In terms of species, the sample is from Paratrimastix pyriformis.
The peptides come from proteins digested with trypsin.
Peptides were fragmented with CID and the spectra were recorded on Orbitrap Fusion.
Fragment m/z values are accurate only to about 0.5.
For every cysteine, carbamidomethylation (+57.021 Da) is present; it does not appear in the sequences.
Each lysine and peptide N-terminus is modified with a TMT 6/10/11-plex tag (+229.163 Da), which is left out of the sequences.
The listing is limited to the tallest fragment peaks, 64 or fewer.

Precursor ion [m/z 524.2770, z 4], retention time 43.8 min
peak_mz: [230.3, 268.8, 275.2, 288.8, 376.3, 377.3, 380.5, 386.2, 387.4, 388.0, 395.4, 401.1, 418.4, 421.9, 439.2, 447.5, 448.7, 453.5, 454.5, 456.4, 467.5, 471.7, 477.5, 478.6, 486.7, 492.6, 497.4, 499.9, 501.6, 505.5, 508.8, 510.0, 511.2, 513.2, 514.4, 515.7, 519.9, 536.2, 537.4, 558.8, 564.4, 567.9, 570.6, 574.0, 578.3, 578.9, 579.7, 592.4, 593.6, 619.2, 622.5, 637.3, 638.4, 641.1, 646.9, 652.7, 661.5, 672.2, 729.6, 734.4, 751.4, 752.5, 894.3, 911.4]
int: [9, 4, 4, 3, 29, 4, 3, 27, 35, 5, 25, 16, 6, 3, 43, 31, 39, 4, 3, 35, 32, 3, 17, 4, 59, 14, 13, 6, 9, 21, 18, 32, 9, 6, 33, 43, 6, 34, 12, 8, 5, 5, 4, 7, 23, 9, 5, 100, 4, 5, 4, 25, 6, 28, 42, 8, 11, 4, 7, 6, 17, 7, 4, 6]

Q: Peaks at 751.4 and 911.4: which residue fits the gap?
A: Between the peaks lies a gap of 160.0, matching cysteine (C) with carbamidomethylation, for which the residue mass is 160.0.

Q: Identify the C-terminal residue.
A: Lysine, K.

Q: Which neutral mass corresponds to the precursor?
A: Subtract 1.00728 from the m/z and multiply the result by 4: 2093.079 Da.

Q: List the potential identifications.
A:
* KADCIHCNTCK (confident, 99%)

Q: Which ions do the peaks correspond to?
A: y1 376.3, y1 13C 377.3, b3 2+ 387.4, b6 3+ 395.4, b7 3+ 448.7, y5 2+ 456.4, b4 2+ 467.5, b8 3+ 486.7, y2 536.2, b6 2+ 592.4, y3 637.3, y3 13C 638.4, y8 2+ 661.5, y4-NH3 734.4, y4 751.4, y4 13C 752.5, y5 911.4